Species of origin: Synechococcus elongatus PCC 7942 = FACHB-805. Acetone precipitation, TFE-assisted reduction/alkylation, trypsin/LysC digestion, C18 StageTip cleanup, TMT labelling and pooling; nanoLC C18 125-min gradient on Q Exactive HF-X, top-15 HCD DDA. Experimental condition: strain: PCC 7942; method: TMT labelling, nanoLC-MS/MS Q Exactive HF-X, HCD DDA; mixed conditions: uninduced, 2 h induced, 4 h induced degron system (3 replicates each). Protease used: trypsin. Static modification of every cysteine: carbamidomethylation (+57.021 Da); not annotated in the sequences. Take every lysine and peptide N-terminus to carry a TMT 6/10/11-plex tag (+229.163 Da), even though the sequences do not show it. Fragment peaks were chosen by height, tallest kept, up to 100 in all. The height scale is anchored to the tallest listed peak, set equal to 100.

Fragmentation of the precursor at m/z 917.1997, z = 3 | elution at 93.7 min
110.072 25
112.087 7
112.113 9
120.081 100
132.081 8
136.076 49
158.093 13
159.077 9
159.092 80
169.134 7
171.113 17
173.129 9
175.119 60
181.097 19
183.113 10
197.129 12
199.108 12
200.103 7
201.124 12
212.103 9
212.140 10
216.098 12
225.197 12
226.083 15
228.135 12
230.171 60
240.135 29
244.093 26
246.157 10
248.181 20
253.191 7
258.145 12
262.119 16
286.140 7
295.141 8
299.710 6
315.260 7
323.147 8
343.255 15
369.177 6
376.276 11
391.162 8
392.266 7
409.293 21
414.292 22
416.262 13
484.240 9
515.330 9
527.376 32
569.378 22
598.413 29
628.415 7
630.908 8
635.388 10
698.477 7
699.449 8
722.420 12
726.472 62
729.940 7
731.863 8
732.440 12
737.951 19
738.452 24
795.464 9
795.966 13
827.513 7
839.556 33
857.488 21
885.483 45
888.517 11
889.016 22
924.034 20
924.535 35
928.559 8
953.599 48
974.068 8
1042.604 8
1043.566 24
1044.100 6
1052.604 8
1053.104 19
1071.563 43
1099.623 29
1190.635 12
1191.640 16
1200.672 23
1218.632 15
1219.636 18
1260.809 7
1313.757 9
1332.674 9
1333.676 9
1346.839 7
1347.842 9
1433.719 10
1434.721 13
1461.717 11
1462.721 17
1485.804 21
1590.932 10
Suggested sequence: LAIAQLNPTIGDLTGNTQAIVAVAR
Confidence: 99%
Chemical formula: C118[13C]4H210N33[15N]O37 | Explained intensity: 32% | Bond coverage: 20 of 24 | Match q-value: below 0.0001
Identified fragments: 112.087 is immonium R-17, 158.093 is y1-17, 175.119 is y1, 230.171 is cleaved tag, 246.157 is y2, 286.140 is internal IGD, 315.260 is a1, 343.255 is b1, 414.292 is b2, 416.262 is y4, 484.240 is internal PTIGD, 515.330 is y5, 527.376 is b3, 598.413 is b4, 628.415 is y6, 698.477 is a5, 699.449 is y7, 726.472 is b5, 827.513 is y8, 839.556 is b6, 928.559 is y9, 953.599 is b7, 1042.604 is y10, 1099.623 is y11, 1200.672 is y12, 1313.757 is y13, 1485.804 is y15